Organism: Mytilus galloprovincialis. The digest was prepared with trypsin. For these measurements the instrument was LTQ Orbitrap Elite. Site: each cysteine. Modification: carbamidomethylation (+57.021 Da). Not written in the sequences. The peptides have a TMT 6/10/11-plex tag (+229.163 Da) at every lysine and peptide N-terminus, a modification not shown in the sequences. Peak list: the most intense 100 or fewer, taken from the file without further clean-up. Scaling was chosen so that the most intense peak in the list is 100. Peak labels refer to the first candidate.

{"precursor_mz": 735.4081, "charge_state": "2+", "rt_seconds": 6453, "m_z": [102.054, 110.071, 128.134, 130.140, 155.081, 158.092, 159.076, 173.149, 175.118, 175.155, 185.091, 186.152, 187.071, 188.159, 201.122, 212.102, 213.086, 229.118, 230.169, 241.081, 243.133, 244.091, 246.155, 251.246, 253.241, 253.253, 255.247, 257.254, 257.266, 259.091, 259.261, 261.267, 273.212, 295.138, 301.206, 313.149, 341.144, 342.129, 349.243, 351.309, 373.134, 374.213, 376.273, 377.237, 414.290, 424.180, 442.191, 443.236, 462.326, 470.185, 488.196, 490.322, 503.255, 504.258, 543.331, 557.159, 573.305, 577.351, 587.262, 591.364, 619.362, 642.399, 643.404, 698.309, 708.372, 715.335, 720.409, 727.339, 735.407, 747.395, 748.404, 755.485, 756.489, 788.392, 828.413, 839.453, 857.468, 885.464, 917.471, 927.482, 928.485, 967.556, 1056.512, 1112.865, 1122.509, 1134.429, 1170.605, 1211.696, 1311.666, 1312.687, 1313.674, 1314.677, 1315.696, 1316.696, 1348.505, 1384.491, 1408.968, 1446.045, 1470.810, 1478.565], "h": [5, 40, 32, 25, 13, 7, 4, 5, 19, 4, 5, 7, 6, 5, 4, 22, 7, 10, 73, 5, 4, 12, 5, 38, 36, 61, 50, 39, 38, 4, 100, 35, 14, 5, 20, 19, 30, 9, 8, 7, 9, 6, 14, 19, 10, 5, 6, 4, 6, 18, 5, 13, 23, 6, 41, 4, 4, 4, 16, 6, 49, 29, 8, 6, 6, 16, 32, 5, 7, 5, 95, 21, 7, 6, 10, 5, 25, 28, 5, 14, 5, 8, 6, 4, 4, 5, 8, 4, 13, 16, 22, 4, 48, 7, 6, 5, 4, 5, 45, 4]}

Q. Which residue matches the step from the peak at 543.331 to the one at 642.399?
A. The residue mass of valine (V) is 99.068, which matches the gap of 99.068.

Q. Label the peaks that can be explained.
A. y1 175.118, y2 246.155, y3 374.213, y4 503.255, y6 715.335, y7 828.413, y8 927.482, b1 301.206, b2 414.290, b3 543.331, b4 642.399, b5 755.485, b7 967.556, y1-NH3 158.092, y6-NH3 698.309, a1 273.212, precursor++ 735.407, imm(E) 102.054, tag ion 230.169, tag reporter 128.134, tag reporter 130.140, y4 isotope 504.258, b4 isotope 643.404, b5 isotope 756.489, y8 isotope 928.485

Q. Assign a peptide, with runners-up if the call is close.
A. ALEVLPDEQAR 99%

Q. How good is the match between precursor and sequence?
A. By calculation the m/z is 735.4117, which means an error of -4.9 ppm.

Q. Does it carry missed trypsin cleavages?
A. No missed sites.

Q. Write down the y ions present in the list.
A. y1, y2, y3, y4, y6, y7 and y8.

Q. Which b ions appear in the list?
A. b1, b2, b3, b4, b5 and b7.